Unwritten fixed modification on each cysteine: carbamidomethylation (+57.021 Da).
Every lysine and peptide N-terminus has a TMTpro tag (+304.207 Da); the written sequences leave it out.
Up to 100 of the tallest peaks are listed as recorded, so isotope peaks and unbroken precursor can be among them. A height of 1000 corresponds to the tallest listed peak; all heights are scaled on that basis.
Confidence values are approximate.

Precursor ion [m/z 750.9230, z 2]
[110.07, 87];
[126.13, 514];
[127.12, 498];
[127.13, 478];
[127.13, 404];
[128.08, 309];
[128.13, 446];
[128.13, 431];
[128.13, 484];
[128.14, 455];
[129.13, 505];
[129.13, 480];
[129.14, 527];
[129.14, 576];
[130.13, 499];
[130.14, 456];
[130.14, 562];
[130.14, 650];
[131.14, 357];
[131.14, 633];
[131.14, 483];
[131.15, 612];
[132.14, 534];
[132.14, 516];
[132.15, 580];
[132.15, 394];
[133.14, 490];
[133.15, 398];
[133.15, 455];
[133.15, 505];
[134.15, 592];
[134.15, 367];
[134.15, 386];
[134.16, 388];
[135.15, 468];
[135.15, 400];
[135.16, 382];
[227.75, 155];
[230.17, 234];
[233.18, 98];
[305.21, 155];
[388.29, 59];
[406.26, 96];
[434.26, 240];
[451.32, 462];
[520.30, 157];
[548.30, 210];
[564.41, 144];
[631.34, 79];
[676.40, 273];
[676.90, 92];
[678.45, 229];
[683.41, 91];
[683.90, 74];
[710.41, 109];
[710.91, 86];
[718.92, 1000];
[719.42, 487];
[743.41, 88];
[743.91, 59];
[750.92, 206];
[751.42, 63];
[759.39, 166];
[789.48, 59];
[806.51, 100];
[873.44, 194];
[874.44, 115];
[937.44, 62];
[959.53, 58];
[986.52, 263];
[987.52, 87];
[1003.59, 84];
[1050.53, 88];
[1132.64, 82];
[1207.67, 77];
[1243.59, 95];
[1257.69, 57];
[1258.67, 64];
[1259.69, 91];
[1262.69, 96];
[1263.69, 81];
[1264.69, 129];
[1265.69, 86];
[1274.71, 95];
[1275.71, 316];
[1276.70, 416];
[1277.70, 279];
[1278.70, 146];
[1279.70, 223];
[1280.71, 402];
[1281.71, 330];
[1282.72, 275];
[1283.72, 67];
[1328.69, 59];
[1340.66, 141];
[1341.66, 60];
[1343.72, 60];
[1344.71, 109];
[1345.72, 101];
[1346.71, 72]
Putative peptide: ENM(+15.99)QNIK [99%]
Mods: oxidation on M3
Intensity explained: 78%
Bonds covered: 6 of 6
From protein: Serine/threonine-protein kinase RIO2 (RIOK2, Q9BVS4)
Protein's organism: Homo sapiens
Neutral mass: 1499.831 Da
Peaks accounted for: tag reporter 126.13, tag reporter 127.12, tag reporter 127.13, tag reporter 127.13, tag reporter 128.13, tag reporter 128.13, tag reporter 128.13, tag reporter 128.14, tag reporter 129.13, tag reporter 129.13, tag reporter 129.14, tag reporter 129.14, tag reporter 130.13, tag reporter 130.14, tag reporter 130.14, tag reporter 130.14, tag reporter 131.14, tag reporter 131.14, tag reporter 131.14, tag reporter 131.15, tag reporter 132.14, tag reporter 132.14, tag reporter 132.15, tag reporter 132.15, tag reporter 133.14, tag reporter 133.15, tag reporter 133.15, tag reporter 133.15, tag reporter 134.15, tag reporter 134.15, tag reporter 134.15, tag reporter 134.16, tag reporter 135.15, tag reporter 135.15, tag reporter 135.16, cleaved tag 305.21, a1 406.26, b1 434.26, y1 451.32, a2 520.30, b2 548.30, y2 564.41, b3-CH4SO 631.34, y3 678.45, p-CH4SO++ 718.92, p-CH4SO++ M+1 719.42, p++ 750.92, b4-CH4SO 759.39, y4-NH3 789.48, y4 806.51, b5-CH4SO 873.44, b5-CH4SO M+1 874.44, b5 937.44, b6-CH4SO 986.52, b6-CH4SO M+1 987.52, y6-CH4SO 1003.59, b6 1050.53

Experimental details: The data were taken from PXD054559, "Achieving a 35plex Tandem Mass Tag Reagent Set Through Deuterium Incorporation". Organism of origin: Homo sapiens. The sample: material: cells. Enzyme used for proteolysis: trypsin. The experiment used HCD for fragmentation.